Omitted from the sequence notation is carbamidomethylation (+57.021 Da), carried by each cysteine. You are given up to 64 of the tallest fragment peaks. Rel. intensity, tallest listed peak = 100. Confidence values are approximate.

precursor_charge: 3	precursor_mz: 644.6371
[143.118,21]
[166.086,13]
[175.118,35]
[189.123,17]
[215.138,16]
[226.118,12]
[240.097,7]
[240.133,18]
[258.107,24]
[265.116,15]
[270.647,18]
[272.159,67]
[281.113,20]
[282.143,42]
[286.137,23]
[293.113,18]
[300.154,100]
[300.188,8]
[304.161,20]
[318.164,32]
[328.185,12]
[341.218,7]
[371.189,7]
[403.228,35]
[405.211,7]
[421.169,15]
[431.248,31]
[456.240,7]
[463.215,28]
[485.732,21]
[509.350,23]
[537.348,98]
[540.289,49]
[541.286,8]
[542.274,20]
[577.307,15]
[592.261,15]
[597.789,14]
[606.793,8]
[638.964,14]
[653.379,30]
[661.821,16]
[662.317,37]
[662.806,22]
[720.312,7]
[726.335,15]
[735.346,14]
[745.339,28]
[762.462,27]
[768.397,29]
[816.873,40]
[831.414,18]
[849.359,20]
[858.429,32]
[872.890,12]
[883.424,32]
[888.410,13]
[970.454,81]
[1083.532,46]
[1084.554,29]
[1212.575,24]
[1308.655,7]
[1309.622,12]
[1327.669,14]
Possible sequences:
#1 [Acetyl]-KEYEQELSDDLHVER	firm
Modifications: acetylation on the N-terminus
Molecular formula: C82H126N22O32
Calculated monoisotopic mass: 1930.8909 Da
Share of listed intensity explained: 64%
Organism: Homo sapiens
Assigned peaks:
[143.118,21] = a1
[166.086,13] = unassigned
[175.118,35] = y1
[189.123,17] = unassigned
[215.138,16] = unassigned
[226.118,12] = unassigned
[240.097,7] = internal EQ-H2O
[240.133,18] = unassigned
[258.107,24] = internal EQ
[265.116,15] = internal EY-CO
[270.647,18] = y4 2+
[272.159,67] = a2
[281.113,20] = unassigned
[282.143,42] = b2-H2O
[286.137,23] = unassigned
[293.113,18] = internal EY
[300.154,100] = b2
[300.188,8] = unassigned
[304.161,20] = y2
[318.164,32] = unassigned
[328.185,12] = unassigned
[341.218,7] = unassigned
[371.189,7] = internal QEL
[403.228,35] = y3
[405.211,7] = unassigned
[421.169,15] = internal YEQ
[431.248,31] = unassigned
[456.240,7] = unassigned
[463.215,28] = b3
[485.732,21] = y8 2+
[509.350,23] = unassigned
[537.348,98] = unassigned
[540.289,49] = y4
[541.286,8] = unassigned
[542.274,20] = y9 2+
[577.307,15] = unassigned
[592.261,15] = b4
[597.789,14] = y10-H2O 2+
[606.793,8] = y10 2+
[638.964,14] = parent-NH3 3+
[653.379,30] = y5
[661.821,16] = y11-H2O 2+
[662.317,37] = y11-NH3 2+
[662.806,22] = unassigned
[720.312,7] = b5
[726.335,15] = y12-H2O 2+
[735.346,14] = y12 2+
[745.339,28] = unassigned
[762.462,27] = unassigned
[768.397,29] = y6
[816.873,40] = y13 2+
[831.414,18] = unassigned
[849.359,20] = b6
[858.429,32] = unassigned
[872.890,12] = y14-NH3 2+
[883.424,32] = y7
[888.410,13] = unassigned
[970.454,81] = y8
[1083.532,46] = y9
[1084.554,29] = unassigned
[1212.575,24] = y10
[1308.655,7] = unassigned
[1309.622,12] = unassigned
[1327.669,14] = unassigned

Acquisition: Sample species: Homo sapiens. Recorded for this sample: run type: fraction series; strain: Jurkat; material: cell lysate; extract: ubiquitinated peptides (COFRADIC enrichment); method: Q Exactive. For digestion, trypsin was used. Peptides were fragmented with HCD.